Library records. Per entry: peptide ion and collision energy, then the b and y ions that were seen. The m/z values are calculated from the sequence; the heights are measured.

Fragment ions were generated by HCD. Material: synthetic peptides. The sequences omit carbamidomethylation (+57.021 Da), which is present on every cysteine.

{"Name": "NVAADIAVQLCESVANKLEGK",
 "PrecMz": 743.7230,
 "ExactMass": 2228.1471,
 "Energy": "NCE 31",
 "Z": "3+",
 "mz_array": [147.113, 204.134, 214.119, 285.156, 333.177, 356.193, 446.261, 471.220, 574.356, 584.304, 617.808, 655.341, 674.350, 688.399, 738.380, 759.436, 787.914, 823.433, 858.504, 879.975, 937.488, 945.536, 973.007, 1008.525, 1074.579, 1234.610, 1347.694, 1475.752, 1574.821, 1645.858],
 "intensity_array": [4, 22, 100, 42, 13, 4, 18, 4, 9, 4, 4, 2, 9, 13, 18, 24, 22, 33, 9, 13, 16, 20, 22, 53, 13, 40, 29, 24, 11, 7],
 "annotation": ["y1", "y2", "b2", "b3", "y3", "b4", "y4", "b5", "y5", "b6", "y11^2", "b7", "y12^2", "y6", "y13^2", "y7", "y14^2", "y15^2", "y8", "y16^2", "y17^2", "y9", "y18^2", "y19^2", "y10", "y11", "y12", "y13", "y14", "y15"]}

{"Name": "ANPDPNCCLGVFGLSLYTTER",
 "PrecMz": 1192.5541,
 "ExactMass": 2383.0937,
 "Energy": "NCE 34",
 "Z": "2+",
 "mz_array": [175.119, 186.087, 283.140, 506.257, 869.436, 1039.542, 1186.610, 1285.679, 1342.700, 1455.784, 1775.845, 1986.941],
 "intensity_array": [100, 15, 15, 18, 23, 38, 43, 18, 52, 25, 20, 20],
 "annotation": ["y1", "b2", "b3", "y4", "y7", "y9", "y10", "y11", "y12", "y13", "y15", "y17"]}

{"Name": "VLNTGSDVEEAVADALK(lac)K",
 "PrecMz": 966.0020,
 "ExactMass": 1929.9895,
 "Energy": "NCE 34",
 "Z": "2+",
 "mz_array": [147.113, 213.160, 327.203, 347.229, 428.250, 460.313, 646.377, 752.380, 786.399, 915.442, 1115.521, 1214.590],
 "intensity_array": [100, 18, 15, 15, 39, 20, 24, 45, 40, 22, 39, 68],
 "annotation": ["y1", "b2", "b3", "y2", "b4", "y3", "y5", "y14^2", "b8", "b9", "b11", "b12"]}

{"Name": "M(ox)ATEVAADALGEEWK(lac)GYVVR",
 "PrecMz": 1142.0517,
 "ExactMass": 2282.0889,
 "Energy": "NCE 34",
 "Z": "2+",
 "mz_array": [175.119, 219.080, 274.187, 320.127, 373.256, 449.170, 548.238, 593.341, 619.276, 793.457, 876.377, 979.536, 1108.579, 1237.621, 1294.643, 1407.727, 1478.764, 1593.791, 1664.828, 1735.865, 1834.933],
 "intensity_array": [40, 50, 21, 12, 18, 21, 14, 37, 8, 12, 6, 30, 29, 10, 100, 38, 50, 31, 41, 54, 10],
 "annotation": ["y1", "b2", "y2", "b3", "y3", "b4", "b5", "y5", "b6", "y6", "b9", "y7", "y8", "y9", "y10", "y11", "y12", "y13", "y14", "y15", "y16"]}

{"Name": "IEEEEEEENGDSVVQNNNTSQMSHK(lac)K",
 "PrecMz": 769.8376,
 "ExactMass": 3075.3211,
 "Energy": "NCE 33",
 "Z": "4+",
 "mz_array": [147.113, 243.134, 372.177, 501.219, 571.320, 630.262, 759.304, 1246.584],
 "intensity_array": [38, 67, 86, 69, 100, 35, 19, 30],
 "annotation": ["y1", "b2", "b3", "b4", "y4", "b5", "b6", "y10"]}

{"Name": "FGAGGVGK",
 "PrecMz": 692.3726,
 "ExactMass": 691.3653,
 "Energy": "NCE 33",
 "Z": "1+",
 "mz_array": [147.113, 204.134, 205.097, 276.134, 303.203, 333.156, 360.224, 390.177, 417.246, 488.283, 489.246, 545.304, 546.267],
 "intensity_array": [18, 100, 28, 15, 62, 13, 60, 58, 85, 53, 50, 47, 9],
 "annotation": ["y1", "y2", "b2", "b3", "y3", "b4", "y4", "b5", "y5", "y6", "b6", "y7", "b7"]}

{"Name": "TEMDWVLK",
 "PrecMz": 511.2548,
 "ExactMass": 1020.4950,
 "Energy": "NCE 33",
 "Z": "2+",
 "mz_array": [147.113, 231.098, 260.197, 330.689, 359.265, 362.138, 477.165, 545.345, 660.372, 663.244, 762.313, 791.412, 920.455],
 "intensity_array": [23, 60, 41, 1, 21, 1, 3, 31, 30, 2, 1, 100, 21],
 "annotation": ["y1", "b2", "y2", "y5^2", "y3", "b3", "b4", "y4", "y5", "b5", "b6", "y6", "y7"]}

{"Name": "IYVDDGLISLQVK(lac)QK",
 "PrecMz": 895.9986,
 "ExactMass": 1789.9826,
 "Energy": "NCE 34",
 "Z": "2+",
 "mz_array": [147.113, 275.171, 277.155, 376.223, 475.287, 491.250, 574.356, 663.298, 702.414, 776.383, 815.499, 902.531, 1015.615, 1128.699, 1185.720, 1300.747, 1415.774, 1514.842],
 "intensity_array": [15, 14, 86, 6, 62, 4, 35, 15, 26, 9, 21, 100, 68, 12, 30, 15, 31, 19],
 "annotation": ["y1", "y2", "b2", "b3", "y3", "b4", "y4", "b6", "y5", "b7", "y6", "y7", "y8", "y9", "y10", "y11", "y12", "y13"]}

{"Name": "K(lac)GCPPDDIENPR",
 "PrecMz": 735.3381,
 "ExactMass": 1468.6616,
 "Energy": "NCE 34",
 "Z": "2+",
 "mz_array": [175.119, 258.145, 272.172, 526.754, 599.756, 628.341, 955.448, 1052.501],
 "intensity_array": [100, 18, 9, 11, 18, 6, 14, 17],
 "annotation": ["y1", "b2", "y2", "y9^2", "b10^2", "y5", "y8", "y9"]}

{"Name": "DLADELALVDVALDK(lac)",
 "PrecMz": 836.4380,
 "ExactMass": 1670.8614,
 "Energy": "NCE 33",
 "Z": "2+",
 "mz_array": [229.118, 300.155, 415.182, 518.282, 544.225, 617.350, 657.309, 728.346, 732.377, 831.446, 841.430, 944.530, 1015.567, 1128.651, 1257.694, 1372.721, 1443.758],
 "intensity_array": [92, 31, 27, 40, 24, 32, 10, 16, 51, 68, 8, 71, 100, 45, 19, 30, 11],
 "annotation": ["b2", "b3", "b4", "y4", "b5", "y5", "b6", "b7", "y6", "y7", "b8", "y8", "y9", "y10", "y11", "y12", "y13"]}

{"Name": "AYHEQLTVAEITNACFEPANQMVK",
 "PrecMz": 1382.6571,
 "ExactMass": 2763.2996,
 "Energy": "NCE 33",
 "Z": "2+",
 "mz_array": [147.113, 246.181, 372.167, 377.222, 501.209, 505.280, 619.323, 629.268, 690.360, 742.352, 771.383, 787.413, 843.400, 916.456, 942.468, 1013.505, 1063.524, 1142.548, 1223.555, 1255.632, 1294.592, 1356.679, 1408.635, 1509.682, 1622.766, 1751.809, 1822.846],
 "intensity_array": [8, 6, 80, 10, 53, 9, 20, 69, 11, 49, 10, 100, 25, 12, 15, 19, 6, 19, 10, 8, 12, 3, 6, 6, 3, 2, 5],
 "annotation": ["y1", "y2", "b3", "y3", "b4", "y4", "y5", "b5", "y6", "b6", "b14^2", "y7", "b7", "y8", "b8", "b9", "y9", "b10", "y10", "b11", "y11", "b12", "y12", "y13", "y14", "y15", "y16"]}

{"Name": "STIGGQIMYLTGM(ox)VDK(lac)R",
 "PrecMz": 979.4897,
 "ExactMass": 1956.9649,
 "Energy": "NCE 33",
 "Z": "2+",
 "mz_array": [175.119, 189.087, 302.171, 359.193, 375.235, 490.262, 544.273, 589.330, 657.357, 736.366, 788.397, 793.387, 894.435, 1007.519, 1170.582, 1301.623, 1414.707, 1542.766, 1599.787, 1656.808],
 "intensity_array": [23, 13, 6, 7, 100, 13, 18, 7, 6, 6, 3, 36, 55, 46, 58, 67, 29, 6, 5, 9],
 "annotation": ["y1", "b2", "b3", "b4", "y2", "y3", "b6", "y4", "b7", "y5", "b8", "y6", "y7", "y8", "y9", "y10", "y11", "y12", "y13", "y14"]}

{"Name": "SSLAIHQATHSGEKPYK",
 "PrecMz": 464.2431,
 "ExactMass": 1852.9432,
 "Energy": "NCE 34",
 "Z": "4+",
 "mz_array": [147.113, 175.071, 310.176, 359.193, 404.719, 407.229, 440.549, 455.243, 461.565, 473.243, 499.260, 522.939, 523.773, 535.324, 559.285, 560.634, 567.289, 589.644, 623.315, 660.321, 691.844, 721.388, 748.386, 783.905, 808.431, 945.479, 1046.538, 1117.564],
 "intensity_array": [55, 39, 16, 5, 8, 54, 5, 8, 62, 14, 27, 39, 5, 14, 13, 26, 5, 18, 35, 11, 100, 25, 22, 32, 47, 13, 10, 11],
 "annotation": ["y1", "b2", "y2", "b4", "b8^2", "y3", "b13^3", "b9^2", "y12^3", "y8^2", "y13^3", "y14^3", "b10^2", "y4", "y10^2", "y15^3", "b11^2", "y16^3", "y11^2", "b13^2", "y12^2", "y6", "y13^2", "y14^2", "b8", "y8", "b10", "y10"]}

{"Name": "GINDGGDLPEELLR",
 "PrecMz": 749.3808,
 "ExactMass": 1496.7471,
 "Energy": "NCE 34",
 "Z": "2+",
 "mz_array": [171.113, 175.119, 285.156, 288.203, 400.183, 401.287, 514.226, 530.330, 629.253, 659.372, 756.425, 869.509, 984.536, 1041.557, 1098.579, 1210.559, 1213.606, 1327.649],
 "intensity_array": [25, 29, 11, 11, 5, 13, 1, 13, 2, 5, 100, 33, 14, 10, 23, 2, 10, 3],
 "annotation": ["b2", "y1", "b3", "y2", "b4", "y3", "b6", "y4", "b7", "y5", "y6", "y7", "y8", "y9", "y10", "b12", "y11", "y12"]}